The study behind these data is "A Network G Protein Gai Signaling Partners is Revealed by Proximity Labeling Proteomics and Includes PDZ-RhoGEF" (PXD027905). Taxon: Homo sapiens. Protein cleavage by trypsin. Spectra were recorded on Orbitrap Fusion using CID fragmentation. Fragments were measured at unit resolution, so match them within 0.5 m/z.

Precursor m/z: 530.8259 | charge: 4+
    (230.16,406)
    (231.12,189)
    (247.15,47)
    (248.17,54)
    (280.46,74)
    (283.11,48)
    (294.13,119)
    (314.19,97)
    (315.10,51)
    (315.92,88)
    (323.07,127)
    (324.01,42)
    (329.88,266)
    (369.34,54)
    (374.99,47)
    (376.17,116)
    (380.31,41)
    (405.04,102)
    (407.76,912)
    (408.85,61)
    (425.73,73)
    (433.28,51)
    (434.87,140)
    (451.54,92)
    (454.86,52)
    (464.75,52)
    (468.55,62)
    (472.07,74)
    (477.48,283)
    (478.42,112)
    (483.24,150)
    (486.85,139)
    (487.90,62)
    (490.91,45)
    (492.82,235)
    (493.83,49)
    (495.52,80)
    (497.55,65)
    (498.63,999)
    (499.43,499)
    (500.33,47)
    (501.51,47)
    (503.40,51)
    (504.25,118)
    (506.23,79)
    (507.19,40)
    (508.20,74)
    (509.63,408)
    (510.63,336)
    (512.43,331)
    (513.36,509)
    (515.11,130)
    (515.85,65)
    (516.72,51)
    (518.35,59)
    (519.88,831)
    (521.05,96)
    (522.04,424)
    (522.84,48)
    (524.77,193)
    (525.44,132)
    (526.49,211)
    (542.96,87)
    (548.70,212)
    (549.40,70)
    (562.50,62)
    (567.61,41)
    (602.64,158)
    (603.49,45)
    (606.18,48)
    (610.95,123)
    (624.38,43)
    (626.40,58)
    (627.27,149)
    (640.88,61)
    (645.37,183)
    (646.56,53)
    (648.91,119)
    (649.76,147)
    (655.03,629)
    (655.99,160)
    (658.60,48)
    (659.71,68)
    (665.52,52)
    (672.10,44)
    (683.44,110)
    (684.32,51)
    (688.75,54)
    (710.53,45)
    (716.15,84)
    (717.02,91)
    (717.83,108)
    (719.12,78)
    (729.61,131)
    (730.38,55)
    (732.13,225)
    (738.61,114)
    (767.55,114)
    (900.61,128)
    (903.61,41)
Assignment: (tmt)-K(tmt)APPPRDPGTPATK(tmt)
Estimated confidence: very likely, 95%
Formula: C87[13C]12H165N22[15N]3O25 | Precursor mass error: +1.1 ppm | Intensity explained: 23% | Bonds covered: 6 of 13 | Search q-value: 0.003 | Protein match: Ubiquitin carboxyl-terminal hydrolase 42 (USP42, Q9H9J4) | Protein positions: 774-787 | Species: Homo sapiens | Measured neutral mass: 2119.274 Da | Order taken from the database: P4-D7, P8-T10, P11-A12, T13-K14
Peak annotations: 329.88 = b2++, 407.76 = b7+++, 477.48 = y2, 478.42 = y2 iso1, 512.43 = y13+++, 526.49 = prec-H2O++++, 610.95 = b7++, 645.37 = y4, 646.56 = y4 iso1, 658.60 = b2, 683.44 = y11++, 729.61 = b10-H2O++ or y5-NH3, 732.13 = y12++, 738.61 = b10++ or b3-NH3, 767.55 = y13++, 900.61 = y7